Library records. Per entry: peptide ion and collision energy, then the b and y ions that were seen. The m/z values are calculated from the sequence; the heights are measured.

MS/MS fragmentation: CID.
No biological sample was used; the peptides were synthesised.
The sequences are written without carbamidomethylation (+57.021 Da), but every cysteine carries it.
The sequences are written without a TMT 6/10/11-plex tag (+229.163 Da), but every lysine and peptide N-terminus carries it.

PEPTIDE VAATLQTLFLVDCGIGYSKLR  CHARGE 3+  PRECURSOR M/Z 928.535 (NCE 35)
- 641.861/100 = y9^2
- 895.556/52 = y5
- 1305.242/45 = b20^2
- 1228.183/42 = y20^2
- 914.551/36 = b7
- 878.984/27 = y13^2
- 952.578/27 = y6
- 1122.683/24 = y8
- 1192.664/24 = y19^2
- 1282.714/24 = y9
- 329.239/18 = b1
- 572.361/18 = b4
- 685.445/18 = b5
- 732.493/18 = y4
- 1157.146/18 = y18^2
- 1397.741/18 = y10
- 1496.809/18 = y11
- 1501.883/18 = b12
- 699.374/15 = y10^2
- 813.503/15 = b6
- 400.276/12 = b2
- 748.908/12 = y11^2
- 805.450/12 = y12^2
- 986.050/12 = y15^2
- 1027.635/12 = b8
- 1050.080/12 = y16^2
- 1609.893/12 = y12
- 471.313/9 = b3
- 561.845/9 = y8^2
- 645.461/9 = y3
- 935.527/9 = y14^2
- 1106.622/9 = y17^2
- 1174.703/9 = b9
- 1287.787/9 = b10
- 1386.856/9 = b11
- 533.335/6 = y7^2
- 1065.662/6 = y7
- 1248.700/6 = b19^2
- 1756.962/6 = y13

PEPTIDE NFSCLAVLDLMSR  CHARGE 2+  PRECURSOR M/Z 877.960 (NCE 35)
- 506.276/100 = y4
- 1249.645/85 = b9
- 851.428/50 = b5
- 1021.534/40 = b7
- 922.465/38 = b6
- 833.455/32 = y7
- 1264.639/32 = y11
- 738.344/25 = b4
- 1134.618/22 = b8
- 344.213/20 = b1
- 491.282/20 = b2
- 734.387/20 = y6
- 904.492/20 = y8
- 1411.707/20 = y12
- 1017.576/18 = y9
- 621.302/15 = y5
- 1177.607/15 = y10
- 632.823/12 = y11^2
- 1362.729/12 = b10
- 589.307/10 = y10^2
- 1580.801/10 = b12
- 578.314/8 = b3
- 393.191/5 = y3
- 706.357/5 = y12^2

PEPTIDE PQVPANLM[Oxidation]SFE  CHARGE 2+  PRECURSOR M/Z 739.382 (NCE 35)
- 554.350/100 = b3
- 924.413/79 = y8
- 722.440/34 = b5
- 949.567/23 = b7
- 1096.602/23 = b8
- 642.280/15 = y5
- 529.196/12 = y4
- 836.483/11 = b6
- 1183.634/10 = b9
- 382.161/7 = y3
- 455.282/7 = b2
- 295.129/4 = y2
- 651.403/4 = b4
- 1023.482/4 = y9
- 756.323/3 = y6

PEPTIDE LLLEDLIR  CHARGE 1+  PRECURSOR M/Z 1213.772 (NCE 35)
- 813.492/100 = b5
- 926.576/84 = b6
- 1039.660/78 = b7
- 401.287/19 = y3
- 698.465/17 = b4
- 516.314/15 = y4
- 456.338/13 = b2
- 569.422/13 = b3
- 871.525/5 = y7
- 758.441/3 = y6
- 343.254/2 = b1

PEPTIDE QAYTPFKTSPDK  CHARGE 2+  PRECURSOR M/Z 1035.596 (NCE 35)
- 847.961/100 = b11^2
- 1377.814/63 = y8
- 376.276/50 = y1
- 592.329/37 = b3
- 693.377/37 = b4
- 1694.915/35 = b11
- 588.355/27 = y3
- 429.266/24 = b2
- 675.387/22 = y4
- 776.435/22 = y5
- 1294.756/22 = b7
- 1478.862/19 = y9
- 358.229/18 = b1
- 689.411/15 = y8^2
- 856.985/13 = y11^2
- 1482.836/12 = b9
- 739.935/10 = y9^2
- 741.922/10 = b9^2
- 1133.693/10 = y6
- 1395.804/10 = b8
- 1712.962/10 = y11
- 937.498/9 = b6
- 821.466/7 = y10^2
- 1641.925/7 = y10
- 698.405/5 = b8^2
- 790.430/4 = b5
- 647.882/3 = b7^2
- 1280.761/3 = y7
- 491.303/2 = y2
- 640.884/1 = y7^2